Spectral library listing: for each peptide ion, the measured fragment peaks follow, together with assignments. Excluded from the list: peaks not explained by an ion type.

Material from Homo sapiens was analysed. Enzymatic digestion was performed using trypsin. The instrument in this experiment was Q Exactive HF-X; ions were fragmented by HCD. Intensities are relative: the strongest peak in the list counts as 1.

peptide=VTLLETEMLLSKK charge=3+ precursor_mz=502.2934
104.053  0.18 imm. M
129.102  0.69 y1-H2O
130.086  0.38 y1-NH3
147.113  0.43 y1
173.128  1.00 a2
183.112  0.19 b2-H2O
201.123  0.61 b2
275.206  0.15 y2
296.197  0.19 b3-H2O
362.239  0.32 y3
475.323  0.33 y4
530.789  0.17 y9-H2O(2+)
539.794  0.17 y9(2+)
588.408  0.23 y5
596.328  0.34 y10(2+)
652.871  0.32 y11(2+)
703.399  0.24 y12(2+)
719.443  0.22 y6
848.483  0.19 y7
949.536  0.45 y8
1078.580  0.56 y9
1191.653  0.24 y10
Est. probability: 99%